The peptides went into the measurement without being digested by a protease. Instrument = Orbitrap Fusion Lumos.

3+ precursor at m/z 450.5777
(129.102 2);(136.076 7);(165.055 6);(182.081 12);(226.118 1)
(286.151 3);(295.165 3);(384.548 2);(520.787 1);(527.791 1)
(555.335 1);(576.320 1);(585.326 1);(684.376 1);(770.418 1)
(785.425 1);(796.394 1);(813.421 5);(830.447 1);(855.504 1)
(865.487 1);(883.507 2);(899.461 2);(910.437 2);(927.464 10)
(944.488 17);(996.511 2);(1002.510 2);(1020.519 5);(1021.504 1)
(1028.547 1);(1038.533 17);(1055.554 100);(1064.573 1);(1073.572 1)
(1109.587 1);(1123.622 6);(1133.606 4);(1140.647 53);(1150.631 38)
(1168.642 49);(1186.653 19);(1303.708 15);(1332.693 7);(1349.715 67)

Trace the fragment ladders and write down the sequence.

From precursor m/z 450.5777 and charge 3+, the neutral mass comes to 1348.711 Da.

y series, read from the C-terminus, starting from water plus a proton (19.018):
y1 182.081: +163.063 = Y
y2 295.165: +113.084 = L/I
y 1064.573: +769.408 = unidentified residues
Subtract the last y ion from the whole peptide (MH+): 285.15 = a gap that may be E + R, or V + W (this step gives no order)

From the N-terminus, the b series, with one proton (1.007) as its origin:
b2 286.151: +285.144 = a gap that may be E + R, or V + W (this step gives no order)
b4 555.335: +269.184 = a gap that may be L/I + R (this step gives no order)
b5 684.376: +129.041 = E
b6 813.421: +129.045 = E
b7 927.464: +114.043 = N
b8 1055.554: +128.090 = K
b9 1168.642: +113.088 = L/I
From the end of the b ladder to the whole peptide (MH+, less water): 163.07 = Y

Result: <285.144><269.184>EENKLY, incomplete where a mass is shown. L = Leu or Ile.

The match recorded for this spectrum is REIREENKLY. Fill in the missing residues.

285.144: RE, 285.144 by calculation
269.184: IR, 269.185 by calculation
Peptide mass: 1348.710 Da (calculated).

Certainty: firm, 99%
Assignments: 182.081 = y1+ | 295.165 = y2+ | 1064.573 = y8+ | 286.151 = b2+ | 555.335 = b4+ | 684.376 = b5+ | 813.421 = b6+ | 927.464 = b7+ | 1055.554 = b8+ | 1168.642 = b9+ | 796.394 = b6-NH3+ | 910.437 = b7-NH3+ | 1038.533 = b8-NH3+ | 1150.631 = b9-H2O+ | 785.425 = a6+ | 1140.647 = a9+ | 1349.715 = precursor+ | 136.076 = immonium Y